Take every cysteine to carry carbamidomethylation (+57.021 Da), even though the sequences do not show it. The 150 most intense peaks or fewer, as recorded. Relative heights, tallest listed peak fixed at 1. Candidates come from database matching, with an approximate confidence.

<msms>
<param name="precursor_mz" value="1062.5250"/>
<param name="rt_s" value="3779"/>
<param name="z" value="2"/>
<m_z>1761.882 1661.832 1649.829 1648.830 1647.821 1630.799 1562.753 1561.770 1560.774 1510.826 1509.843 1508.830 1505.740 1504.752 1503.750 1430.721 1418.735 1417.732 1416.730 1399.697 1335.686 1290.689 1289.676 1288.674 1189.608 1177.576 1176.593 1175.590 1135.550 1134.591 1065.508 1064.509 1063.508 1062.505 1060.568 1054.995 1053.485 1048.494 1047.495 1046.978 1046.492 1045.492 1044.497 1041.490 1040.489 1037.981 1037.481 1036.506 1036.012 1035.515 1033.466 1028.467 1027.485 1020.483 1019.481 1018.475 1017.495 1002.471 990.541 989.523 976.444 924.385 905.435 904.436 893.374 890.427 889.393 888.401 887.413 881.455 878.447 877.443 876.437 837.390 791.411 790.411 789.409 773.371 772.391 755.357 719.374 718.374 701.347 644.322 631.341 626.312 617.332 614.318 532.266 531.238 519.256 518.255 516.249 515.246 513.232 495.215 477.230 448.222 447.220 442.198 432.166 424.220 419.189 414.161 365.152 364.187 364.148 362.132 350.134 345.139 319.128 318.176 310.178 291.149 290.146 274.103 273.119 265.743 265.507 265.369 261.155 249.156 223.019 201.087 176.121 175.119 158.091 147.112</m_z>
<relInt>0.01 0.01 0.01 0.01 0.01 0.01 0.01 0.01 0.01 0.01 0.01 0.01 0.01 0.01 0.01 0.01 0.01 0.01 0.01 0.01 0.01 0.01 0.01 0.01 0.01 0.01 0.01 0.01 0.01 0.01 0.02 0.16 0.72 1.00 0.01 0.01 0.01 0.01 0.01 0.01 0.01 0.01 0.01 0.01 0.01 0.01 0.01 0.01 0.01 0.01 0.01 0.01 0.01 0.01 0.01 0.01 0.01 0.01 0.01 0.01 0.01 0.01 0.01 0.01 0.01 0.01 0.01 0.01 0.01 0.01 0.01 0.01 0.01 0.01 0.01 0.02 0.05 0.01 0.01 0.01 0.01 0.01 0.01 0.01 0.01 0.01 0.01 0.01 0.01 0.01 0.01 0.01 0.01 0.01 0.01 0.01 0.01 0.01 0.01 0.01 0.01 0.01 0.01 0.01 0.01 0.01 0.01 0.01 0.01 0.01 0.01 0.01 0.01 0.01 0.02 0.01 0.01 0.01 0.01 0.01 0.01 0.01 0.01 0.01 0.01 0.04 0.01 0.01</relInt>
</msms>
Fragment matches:
147.112  y1
261.155  y2
318.176  y3
447.220  y4
518.255  y5
617.332  y6
718.374  y7
789.409  y8
876.437  y9
989.523  y10
1060.568  y11
1175.590  y12
1288.674  y13
1416.730  y14
1503.750  y15
1560.774  y16
1647.821  y17
201.087  b2
364.148  b3
477.230  b4
701.347  y7-17
772.391  y8-17
1399.697  y14-17
1630.799  y17-17
273.119  int GSQ
364.187  int YLS
365.152  b3 13C
448.222  y4 13C
519.256  y5 13C
719.374  y7 13C
790.411  y8 13C
791.411  y8 13C2
877.443  y9 13C
878.447  y9 13C2
1176.593  y12 13C
1289.676  y13 13C
1290.689  y13 13C2
1417.732  y14 13C
1418.735  y14 13C2
1504.752  y15 13C
1561.770  y16 13C
1648.830  y17 13C
1649.829  y17 13C2
Possible identities: {"GE[Methyl]YLSGSQLDALSATVAEGNK": 0.90}
Mods: methylation on E2 | Formula: C90H146N24O35 | Calculated monoisotopic mass: 2123.0382 Da | Mass error: -1.3 ppm | Species: Synechocystis sp. | Order not shown by the fragments: G1-E2

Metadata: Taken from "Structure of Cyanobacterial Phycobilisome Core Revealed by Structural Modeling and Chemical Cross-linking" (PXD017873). The sample originates from Synechocystis sp. PCC 6803 substr. GT-S. Sample details: treatment: BS3 chemical cross-linking. Protease used: trypsin. Measured on Q Exactive HF.